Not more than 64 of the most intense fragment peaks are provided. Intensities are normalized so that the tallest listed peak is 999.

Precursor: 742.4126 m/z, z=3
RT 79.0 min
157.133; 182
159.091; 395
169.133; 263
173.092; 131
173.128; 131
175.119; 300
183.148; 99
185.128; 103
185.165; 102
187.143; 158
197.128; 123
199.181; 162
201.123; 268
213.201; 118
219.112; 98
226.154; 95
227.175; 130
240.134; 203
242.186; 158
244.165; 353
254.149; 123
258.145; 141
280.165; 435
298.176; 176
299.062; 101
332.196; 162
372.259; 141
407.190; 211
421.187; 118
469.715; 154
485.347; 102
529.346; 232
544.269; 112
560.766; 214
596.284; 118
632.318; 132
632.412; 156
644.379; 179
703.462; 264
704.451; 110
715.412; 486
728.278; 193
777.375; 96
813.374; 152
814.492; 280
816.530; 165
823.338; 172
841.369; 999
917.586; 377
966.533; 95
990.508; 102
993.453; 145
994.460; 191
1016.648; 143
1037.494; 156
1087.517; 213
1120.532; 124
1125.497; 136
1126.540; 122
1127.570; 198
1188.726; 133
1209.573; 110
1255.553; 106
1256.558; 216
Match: [Acetyl]-AC[Carbamidomethyl]HLM[Oxidation]GLPVTAVTLAFLKPK 40%
Peak labels: 244.165: y2 | 372.259: y3 | 485.347: y4 | 632.412: y5 | 816.530: y7 | 917.586: y8 | 1016.648: y9 | 1188.726: y11 | 728.278: b6 | 841.369: b7 | 421.187: b7++ | 469.715: b8++ | 1037.494: b9 | 1209.573: b11 | 226.154: y2-H2O | 777.375: b7-CH4SO | 1120.532: b10-H2O | 560.766: b10-H2O++ | 596.284: b11-H2O++ | 813.374: a7 | 280.165: internal-PVT-H2O | 298.176: internal-PVT | 332.196: internal-LAF

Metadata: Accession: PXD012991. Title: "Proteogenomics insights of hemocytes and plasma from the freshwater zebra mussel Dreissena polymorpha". Biological source: Dreissena polymorpha. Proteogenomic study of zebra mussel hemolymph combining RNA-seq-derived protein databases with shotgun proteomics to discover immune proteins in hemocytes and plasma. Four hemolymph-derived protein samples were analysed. The digesting enzyme was trypsin. The peptides were measured on Q Exactive.